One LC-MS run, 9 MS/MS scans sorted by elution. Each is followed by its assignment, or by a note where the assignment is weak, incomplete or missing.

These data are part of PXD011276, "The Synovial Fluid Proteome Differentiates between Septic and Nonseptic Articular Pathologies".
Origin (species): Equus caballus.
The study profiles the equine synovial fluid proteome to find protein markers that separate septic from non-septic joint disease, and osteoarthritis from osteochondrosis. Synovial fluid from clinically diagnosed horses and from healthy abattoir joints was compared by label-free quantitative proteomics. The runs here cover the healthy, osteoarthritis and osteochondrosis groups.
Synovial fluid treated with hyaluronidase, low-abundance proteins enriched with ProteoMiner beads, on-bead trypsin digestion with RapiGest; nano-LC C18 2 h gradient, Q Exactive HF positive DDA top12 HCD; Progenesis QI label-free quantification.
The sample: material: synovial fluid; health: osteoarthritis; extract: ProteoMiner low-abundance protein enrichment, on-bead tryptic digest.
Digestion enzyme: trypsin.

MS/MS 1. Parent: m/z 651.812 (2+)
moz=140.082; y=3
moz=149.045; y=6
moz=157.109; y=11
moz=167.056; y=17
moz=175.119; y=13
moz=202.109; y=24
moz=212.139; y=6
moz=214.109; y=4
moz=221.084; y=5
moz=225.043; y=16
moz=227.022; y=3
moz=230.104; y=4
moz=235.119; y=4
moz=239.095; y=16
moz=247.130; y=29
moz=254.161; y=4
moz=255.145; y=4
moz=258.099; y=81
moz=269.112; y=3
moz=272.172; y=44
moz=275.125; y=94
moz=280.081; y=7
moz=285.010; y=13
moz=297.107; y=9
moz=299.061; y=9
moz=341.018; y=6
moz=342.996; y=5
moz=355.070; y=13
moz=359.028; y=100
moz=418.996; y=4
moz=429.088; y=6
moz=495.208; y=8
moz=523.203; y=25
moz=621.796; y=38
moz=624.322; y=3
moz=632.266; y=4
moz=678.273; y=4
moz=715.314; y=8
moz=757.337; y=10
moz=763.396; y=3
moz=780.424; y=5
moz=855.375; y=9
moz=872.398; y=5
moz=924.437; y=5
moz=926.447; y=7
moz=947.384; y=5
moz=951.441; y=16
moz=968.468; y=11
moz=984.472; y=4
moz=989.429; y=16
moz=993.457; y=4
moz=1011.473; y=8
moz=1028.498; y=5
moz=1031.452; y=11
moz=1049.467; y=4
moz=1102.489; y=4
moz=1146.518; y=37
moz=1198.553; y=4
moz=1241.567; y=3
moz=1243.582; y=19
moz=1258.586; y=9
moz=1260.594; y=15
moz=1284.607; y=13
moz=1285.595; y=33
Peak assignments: {"157.109": "y(1)-H2O", "175.119": "y(1)", "247.130": "a(2)", "254.161": "y(2)-H2O", "255.145": "y(2)-NH3", "272.172": "y(2)", "275.125": "b(2)", "495.208": "a(4)", "523.203": "b(4)", "763.396": "y(7)-NH3", "780.424": "y(7)", "1011.473": "y(9)-NH3", "1028.498": "y(9)", "1031.452": "b(9)"}
Sequence: HHPEHTGGRPR + a sodium ion in place of a proton (+21.982 Da) (site open) (about even)

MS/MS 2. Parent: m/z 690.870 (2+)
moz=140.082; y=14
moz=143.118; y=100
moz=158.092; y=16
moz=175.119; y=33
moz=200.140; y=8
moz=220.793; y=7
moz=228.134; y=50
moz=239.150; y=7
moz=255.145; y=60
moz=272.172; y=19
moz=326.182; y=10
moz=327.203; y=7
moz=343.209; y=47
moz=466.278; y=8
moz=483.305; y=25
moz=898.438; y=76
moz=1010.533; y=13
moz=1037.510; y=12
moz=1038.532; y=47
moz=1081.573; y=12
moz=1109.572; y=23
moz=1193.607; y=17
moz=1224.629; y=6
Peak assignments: {"143.118": "a(1)", "158.092": "y(1)-NH3", "175.119": "y(1)", "200.140": "a(2)", "228.134": "b(2)", "255.145": "y(2)-NH3", "272.172": "y(2)", "326.182": "y(3)-NH3", "327.203": "b(3)", "343.209": "y(3)", "466.278": "b(4)-NH3", "483.305": "b(4)", "898.438": "y(9)", "1010.533": "a(10)", "1037.510": "y(10)-NH3", "1038.532": "b(10)", "1081.573": "a(11)", "1109.572": "b(11)", "1193.607": "y(12)-NH3"}
Sequence: [Carbamidomethyl]-LGVRPSQGGEAPR (more likely than not)

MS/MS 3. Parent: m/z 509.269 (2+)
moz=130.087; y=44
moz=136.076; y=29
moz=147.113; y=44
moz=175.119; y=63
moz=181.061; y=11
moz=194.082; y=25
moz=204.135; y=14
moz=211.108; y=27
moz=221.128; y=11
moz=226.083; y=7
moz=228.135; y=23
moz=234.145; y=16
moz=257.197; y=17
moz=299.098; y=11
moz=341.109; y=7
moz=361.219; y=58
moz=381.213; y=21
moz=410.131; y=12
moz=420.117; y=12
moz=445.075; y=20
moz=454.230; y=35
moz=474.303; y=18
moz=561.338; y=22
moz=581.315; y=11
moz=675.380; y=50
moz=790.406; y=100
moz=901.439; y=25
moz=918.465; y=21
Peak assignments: {"175.119": "y(1)", "211.108": "b(2)-NH3", "228.135": "b(2)", "361.219": "y(3)", "474.303": "y(4)", "561.338": "y(5)", "675.380": "y(6)", "790.406": "y(7)", "901.439": "y(8)-NH3", "918.465": "y(8)"}
Sequence: VQDNSISVR (almost certain)
Elemental formula: C41H72N14O16 | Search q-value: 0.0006 | Organism: Equus caballus

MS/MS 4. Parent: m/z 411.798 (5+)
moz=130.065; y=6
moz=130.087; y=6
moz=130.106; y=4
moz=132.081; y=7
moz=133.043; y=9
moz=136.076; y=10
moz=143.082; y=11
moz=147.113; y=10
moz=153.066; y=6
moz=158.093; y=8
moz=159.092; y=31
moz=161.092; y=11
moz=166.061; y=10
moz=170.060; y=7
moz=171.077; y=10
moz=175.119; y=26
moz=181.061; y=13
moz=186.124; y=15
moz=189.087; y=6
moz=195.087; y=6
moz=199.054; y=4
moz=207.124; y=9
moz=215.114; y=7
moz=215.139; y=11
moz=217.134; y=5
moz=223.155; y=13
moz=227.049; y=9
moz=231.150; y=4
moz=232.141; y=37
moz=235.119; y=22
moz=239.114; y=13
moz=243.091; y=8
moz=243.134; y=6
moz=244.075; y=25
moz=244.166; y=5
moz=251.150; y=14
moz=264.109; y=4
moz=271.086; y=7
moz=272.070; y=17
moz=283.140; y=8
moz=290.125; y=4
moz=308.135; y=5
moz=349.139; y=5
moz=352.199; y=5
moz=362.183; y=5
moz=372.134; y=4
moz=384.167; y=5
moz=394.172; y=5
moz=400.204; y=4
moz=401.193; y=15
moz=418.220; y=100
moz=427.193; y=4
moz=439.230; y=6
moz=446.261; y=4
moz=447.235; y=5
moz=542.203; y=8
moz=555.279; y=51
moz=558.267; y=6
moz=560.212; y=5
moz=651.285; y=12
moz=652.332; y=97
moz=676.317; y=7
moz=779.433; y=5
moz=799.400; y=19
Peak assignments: {"133.043": "Imm-C(cam)", "158.093": "y(1)-NH3", "159.092": "Imm-W", "161.092": "internal TS-CO", "171.077": "internal TS-H2O", "175.119": "y(1)", "186.124": "internal GK", "189.087": "internal TS", "207.124": "internal PH-CO", "215.114": "y(2)-NH3", "215.139": "internal LE-CO", "223.155": "internal HL-CO", "232.141": "y(2)", "235.119": "internal PH", "239.114": "internal TH", "243.134": "internal LE", "251.150": "internal HL", "271.086": "b(2)-H2O", "272.070": "b(2)-NH3", "349.139": "b(6)-H2O++", "352.199": "internal THL", "372.134": "b(3)-H2O", "400.204": "y(6)++", "401.193": "y(3)-NH3", "418.220": "y(3)", "427.193": "internal TSTH", "439.230": "internal STHL", "447.235": "internal NGKF", "555.279": "y(4)", "560.212": "b(5)-H2O", "652.332": "y(5)", "799.400": "y(6)"}
Sequence: QC[Carbamidomethyl]TSTHLENGKFPHWGR (about even)

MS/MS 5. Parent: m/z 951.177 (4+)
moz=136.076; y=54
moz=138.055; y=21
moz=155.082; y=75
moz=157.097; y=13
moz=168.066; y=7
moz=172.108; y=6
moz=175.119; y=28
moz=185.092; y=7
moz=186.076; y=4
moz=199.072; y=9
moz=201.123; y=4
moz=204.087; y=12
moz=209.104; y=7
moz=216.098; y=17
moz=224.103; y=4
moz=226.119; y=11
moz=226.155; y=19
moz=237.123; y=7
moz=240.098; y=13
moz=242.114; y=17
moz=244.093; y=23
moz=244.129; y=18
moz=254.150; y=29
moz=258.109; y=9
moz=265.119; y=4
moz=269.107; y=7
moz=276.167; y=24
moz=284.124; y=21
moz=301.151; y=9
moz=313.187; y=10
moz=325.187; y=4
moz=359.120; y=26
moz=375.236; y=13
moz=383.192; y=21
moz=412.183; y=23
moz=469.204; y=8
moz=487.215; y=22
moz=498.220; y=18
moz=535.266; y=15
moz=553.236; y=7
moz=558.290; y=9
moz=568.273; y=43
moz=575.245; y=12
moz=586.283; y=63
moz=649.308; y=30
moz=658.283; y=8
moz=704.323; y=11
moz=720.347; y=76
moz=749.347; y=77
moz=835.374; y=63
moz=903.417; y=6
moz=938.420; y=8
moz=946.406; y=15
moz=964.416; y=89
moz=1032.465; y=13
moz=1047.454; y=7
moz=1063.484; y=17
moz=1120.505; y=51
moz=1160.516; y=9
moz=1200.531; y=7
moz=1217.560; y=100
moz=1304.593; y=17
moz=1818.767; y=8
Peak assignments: {"136.076": "Imm-Y", "155.082": "internal PG", "157.097": "internal GV", "175.119": "y(1)", "185.092": "internal SP", "201.123": "internal VT", "209.104": "internal HA", "216.098": "a(2)", "224.103": "internal SPG-H2O", "237.123": "internal YT-CO", "240.098": "internal EQ-H2O", "242.114": "internal SPG", "244.093": "b(2)", "244.129": "internal DK", "254.150": "internal PGV", "258.109": "internal EQ", "265.119": "internal YT", "269.107": "internal MH", "276.167": "y(2)", "284.124": "internal PGE", "359.120": "b(3)", "375.236": "y(3)", "383.192": "internal PGVE", "412.183": "internal PGEQ", "469.204": "b(4)-H2O", "487.215": "b(4)", "498.220": "internal PGVED", "535.266": "y(4)", "558.290": "a(5)", "568.273": "b(5)-H2O", "575.245": "internal PGEQY", "586.283": "b(5)", "649.308": "y(5)", "720.347": "y(6)", "749.347": "b(6)", "835.374": "y(7)", "903.417": "b(8)", "946.406": "y(8)-H2O", "964.416": "y(8)", "1032.465": "b(9)", "1063.484": "y(9)", "1120.505": "y(10)", "1160.516": "b(10)", "1200.531": "y(11)-NH3", "1217.560": "y(11)", "1304.593": "y(12)"}
Sequence: [Carbamidomethyl]-ADDKVYPGEQYTYVMHASQEQSPGVEDANC[Carbamidomethyl]VTR (more likely than not)

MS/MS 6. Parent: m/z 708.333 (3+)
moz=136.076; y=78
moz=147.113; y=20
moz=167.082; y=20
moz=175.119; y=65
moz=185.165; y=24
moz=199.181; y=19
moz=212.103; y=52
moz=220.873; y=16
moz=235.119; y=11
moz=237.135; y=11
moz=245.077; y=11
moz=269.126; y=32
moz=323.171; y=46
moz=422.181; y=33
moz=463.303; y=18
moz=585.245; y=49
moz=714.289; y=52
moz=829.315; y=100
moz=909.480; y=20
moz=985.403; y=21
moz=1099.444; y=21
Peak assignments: {"136.076": "Imm-Y", "175.119": "y(1)", "199.181": "a(2)", "212.103": "internal PN", "237.135": "internal VH", "245.077": "internal DE", "269.126": "internal PNG", "422.181": "y(3)", "463.303": "b(4)", "585.245": "y(4)", "714.289": "y(5)", "829.315": "y(6)", "909.480": "b(8)-H2O", "985.403": "y(8)", "1099.444": "y(9)"}
Sequence: LLVHTDFTPNGVDEYSC[Carbamidomethyl]R (highly likely)
Elemental formula: C92H139N25O31S | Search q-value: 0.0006 | Organism: Equus caballus

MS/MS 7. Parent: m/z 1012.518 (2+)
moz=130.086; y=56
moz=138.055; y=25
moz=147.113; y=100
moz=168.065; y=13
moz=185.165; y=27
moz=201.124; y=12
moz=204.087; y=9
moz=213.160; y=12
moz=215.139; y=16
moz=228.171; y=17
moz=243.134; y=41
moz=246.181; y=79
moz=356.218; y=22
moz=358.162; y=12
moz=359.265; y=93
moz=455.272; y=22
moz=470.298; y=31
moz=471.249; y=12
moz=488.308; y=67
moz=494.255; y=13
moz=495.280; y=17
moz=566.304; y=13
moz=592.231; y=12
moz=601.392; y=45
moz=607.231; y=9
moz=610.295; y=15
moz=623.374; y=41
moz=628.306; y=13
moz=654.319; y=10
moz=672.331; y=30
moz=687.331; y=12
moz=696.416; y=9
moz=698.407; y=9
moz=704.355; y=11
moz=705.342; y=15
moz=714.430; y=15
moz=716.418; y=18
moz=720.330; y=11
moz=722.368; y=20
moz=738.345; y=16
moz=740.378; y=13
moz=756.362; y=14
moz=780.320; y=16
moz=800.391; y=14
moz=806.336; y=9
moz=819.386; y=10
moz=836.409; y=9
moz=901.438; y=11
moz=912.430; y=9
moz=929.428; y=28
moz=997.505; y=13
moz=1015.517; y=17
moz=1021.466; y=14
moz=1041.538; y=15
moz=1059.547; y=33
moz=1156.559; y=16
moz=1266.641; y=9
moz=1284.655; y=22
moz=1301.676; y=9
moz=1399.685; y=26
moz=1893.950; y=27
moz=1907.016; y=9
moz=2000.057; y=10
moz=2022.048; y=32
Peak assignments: {"130.086": "y(1)-NH3", "147.113": "y(1)", "228.171": "y(2)-H2O", "246.181": "y(2)", "359.265": "y(3)", "455.272": "internal GLRQ", "494.255": "y(4)-H2O", "654.319": "b(6)-H2O", "672.331": "b(6)", "722.368": "y(6)-H2O", "740.378": "y(6)", "800.391": "b(7)", "901.438": "a(8)", "929.428": "b(8)", "1156.559": "b(10)", "1266.641": "b(11)-H2O", "1284.655": "b(11)", "1399.685": "b(12)"}
Sequence: DTEGLRQELNKDLELVK + an aluminium ion in place of three protons (+23.958 Da) (site open) (highly likely)
Organism: Equus caballus

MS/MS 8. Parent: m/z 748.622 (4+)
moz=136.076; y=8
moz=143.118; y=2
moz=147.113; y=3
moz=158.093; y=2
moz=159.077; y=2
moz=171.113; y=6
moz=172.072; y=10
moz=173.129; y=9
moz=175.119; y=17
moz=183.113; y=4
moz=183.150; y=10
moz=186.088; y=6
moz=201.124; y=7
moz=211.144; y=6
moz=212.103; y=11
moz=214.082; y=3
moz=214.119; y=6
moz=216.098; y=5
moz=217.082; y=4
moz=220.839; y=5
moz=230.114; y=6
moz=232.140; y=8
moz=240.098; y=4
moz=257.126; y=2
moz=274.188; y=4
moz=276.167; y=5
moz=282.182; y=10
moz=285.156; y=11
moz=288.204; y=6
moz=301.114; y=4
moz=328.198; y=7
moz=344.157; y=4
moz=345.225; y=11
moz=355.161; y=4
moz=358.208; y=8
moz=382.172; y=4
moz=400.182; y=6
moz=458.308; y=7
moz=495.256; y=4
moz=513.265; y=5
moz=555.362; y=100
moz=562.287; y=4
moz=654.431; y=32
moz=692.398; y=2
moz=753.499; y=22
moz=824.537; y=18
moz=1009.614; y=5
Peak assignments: {"143.118": "internal AV-CO", "158.093": "y(1)-NH3", "159.077": "internal GT", "171.113": "internal AV", "173.129": "a(2)", "175.119": "y(1)", "183.113": "b(2)-H2O", "183.150": "internal PI-CO", "186.088": "internal GQ", "201.124": "b(2)", "211.144": "internal PI", "212.103": "internal TQ-H2O", "216.098": "internal NT", "217.082": "internal SE", "230.114": "internal TQ", "257.126": "internal GQA", "274.188": "y(2)", "282.182": "internal PIA", "328.198": "y(3)-NH3", "344.157": "internal TQN", "345.225": "y(3)", "458.308": "y(4)", "513.265": "b(6)-H2O", "555.362": "y(5)", "654.431": "y(6)", "753.499": "y(7)", "824.537": "y(8)", "1009.614": "y(10)"}
Sequence: LSSGSVSETQNFEQNTDGTGQAVVPIAVR (about even)

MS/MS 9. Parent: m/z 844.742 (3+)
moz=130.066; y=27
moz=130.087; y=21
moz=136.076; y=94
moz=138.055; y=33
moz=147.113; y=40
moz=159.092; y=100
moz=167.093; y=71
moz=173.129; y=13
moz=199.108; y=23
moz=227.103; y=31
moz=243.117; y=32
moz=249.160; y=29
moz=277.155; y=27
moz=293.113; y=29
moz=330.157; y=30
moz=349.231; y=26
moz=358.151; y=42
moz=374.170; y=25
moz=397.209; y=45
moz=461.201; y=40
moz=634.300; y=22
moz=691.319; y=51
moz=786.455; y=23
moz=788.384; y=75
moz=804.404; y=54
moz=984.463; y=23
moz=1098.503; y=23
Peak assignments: {"130.087": "y(1)-NH3", "136.076": "Imm-Y", "147.113": "y(1)", "159.092": "Imm-W", "167.093": "a(1)", "249.160": "internal YI-CO", "277.155": "internal YI", "330.157": "a(2)", "358.151": "b(2)", "634.300": "b(4)", "691.319": "b(5)", "804.404": "b(6)", "984.463": "y(9)", "1098.503": "y(10)"}
Sequence: [Carbamidomethyl]-HYYIGIIETTWNYASDSGEKK (less likely) or H[Carbamidomethyl]YYIGIIETTWNYASDSGEKK (less likely)
Localization is not certain.